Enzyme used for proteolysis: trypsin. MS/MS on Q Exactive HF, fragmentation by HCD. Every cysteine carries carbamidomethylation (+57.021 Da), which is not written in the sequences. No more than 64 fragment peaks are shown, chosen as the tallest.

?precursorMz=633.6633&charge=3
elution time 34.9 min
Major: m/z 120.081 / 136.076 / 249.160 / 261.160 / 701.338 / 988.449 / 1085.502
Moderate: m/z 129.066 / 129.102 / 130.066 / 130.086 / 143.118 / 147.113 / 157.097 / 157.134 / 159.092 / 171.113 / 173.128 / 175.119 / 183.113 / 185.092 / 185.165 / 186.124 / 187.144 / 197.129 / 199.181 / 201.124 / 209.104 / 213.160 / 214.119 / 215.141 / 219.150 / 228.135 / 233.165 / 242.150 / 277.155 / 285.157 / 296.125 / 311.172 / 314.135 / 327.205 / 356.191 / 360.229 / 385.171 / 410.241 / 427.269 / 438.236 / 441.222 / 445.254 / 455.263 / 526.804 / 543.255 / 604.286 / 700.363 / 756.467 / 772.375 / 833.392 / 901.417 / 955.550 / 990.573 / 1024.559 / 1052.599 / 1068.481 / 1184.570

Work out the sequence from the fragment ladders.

Precursor record: m/z 633.6633 | charge 3+ | neutral mass 1897.968 Da.

y ladder, starting at 19.018 for water plus a proton, read from the C-terminus:
y1 175.119: +156.101 = R
y3 441.222: +266.103 = tentatively E + H, order unknown
y4 604.286: +163.064 = Y
y5 701.338: +97.052 = P
y6 772.375: +71.037 = A
y7 901.417: +129.042 = E
y8 988.449: +87.032 = S
y9 1085.502: +97.053 = P
y10 1184.570: +99.068 = V
Last y ion to MH+: 714.41 = a stretch that the mass alone does not identify

b series from the N-terminal end, starting value H+ (1.007):
b(n) 129.066: +128.059 = tentatively Q, or A + G, order unknown
b(n) 242.150: +113.084 = L/I
b(n) 356.191: +114.041 = N
b(n) 455.263: +99.072 = V

Given the precursor mass, the b ion at 455.263 and the y ion at 1184.570 break bonds that are 260.15 apart: tentatively F + L/I, order unknown

So far the sequence reads <128.059>LNV<260.15>VPSEAPY<266.103>R, with masses in place of the unread parts. L stands for leucine or isoleucine, which have the same mass.

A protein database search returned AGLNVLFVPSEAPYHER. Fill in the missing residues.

128.059: AG, 128.059 by calculation
260.15: LF, 260.152 by calculation
266.103: HE, 266.102 by calculation
Total: 1897.969 Da calculated, 1897.968 Da from the precursor.

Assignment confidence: 99%
Matched peaks:
- y9, 1085.50
- immonium Y, 136.08
- immonium F, 120.08
- y5, 701.34
- int LF, 261.16
- y8, 988.45
- int LF-28, 233.17
- y6, 772.38
- y9(2+), 543.26
- int NV-28, 186.12
- b3, 242.15
- y1, 175.12
- int LN, 228.14
- int NV, 214.12
- y7, 901.42
- int PS, 185.09
- b4, 356.19
- int VL, 213.16
- int LNV, 327.21
- b5, 455.26
- int PSEA, 385.17
- int VLF, 360.23
- int PSE, 314.14
- int GLN, 285.16
- int PS-28, 157.10
- int VL-28, 185.17
- int GL-28, 143.12
- y10, 1184.57
- int PSE-18, 296.13
- b5-17, 438.24
- int VP, 197.13
- int GL, 171.11
- a5, 427.27
- b2, 129.07
- y9-17, 1068.48
- y3, 441.22
- y4, 604.29